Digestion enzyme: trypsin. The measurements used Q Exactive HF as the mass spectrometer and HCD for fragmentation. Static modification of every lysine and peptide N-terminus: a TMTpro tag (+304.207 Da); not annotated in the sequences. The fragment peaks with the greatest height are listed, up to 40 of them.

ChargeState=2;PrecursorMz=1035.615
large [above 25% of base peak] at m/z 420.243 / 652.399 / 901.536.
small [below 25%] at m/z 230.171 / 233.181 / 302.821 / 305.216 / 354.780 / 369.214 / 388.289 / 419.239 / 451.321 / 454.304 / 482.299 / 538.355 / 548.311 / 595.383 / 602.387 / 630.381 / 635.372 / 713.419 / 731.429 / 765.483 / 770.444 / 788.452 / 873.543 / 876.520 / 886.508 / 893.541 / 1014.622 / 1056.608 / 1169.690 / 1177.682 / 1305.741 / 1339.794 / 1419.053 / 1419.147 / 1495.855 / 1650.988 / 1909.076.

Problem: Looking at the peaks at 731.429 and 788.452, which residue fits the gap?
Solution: The gap is 57.023, which matches glycine (G), residue mass 57.021.

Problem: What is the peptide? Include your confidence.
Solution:
* DPLTGILYQINSK - high

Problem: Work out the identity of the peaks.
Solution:
* 305.216 = tag ion
* 369.214 = PLTG internal
* 420.243 = b1
* 451.321 = y1
* 482.299 = PLTGI internal
* 538.355 = y2
* 595.383 = PLTGIL internal
* 602.387 = a3
* 630.381 = b3
* 635.372 = y3-NH3
* 652.399 = y3
* 713.419 = b4-H2O
* 731.429 = b4
* 765.483 = y4
* 770.444 = b5-H2O
* 788.452 = b5
* 873.543 = a6
* 876.520 = y5-NH3
* 893.541 = y5
* 901.536 = b6
* 1014.622 = b7
* 1056.608 = y6
* 1169.690 = y7
* 1177.682 = b8
* 1305.741 = b9
* 1339.794 = y9
* 1650.988 = y12

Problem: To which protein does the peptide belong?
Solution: Macrophage mannose receptor 1 (Mrc1, Q61830), residues 223 to 235.

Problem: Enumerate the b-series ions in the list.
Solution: b1, b3, b4, b5, b6, b7, b8 and b9.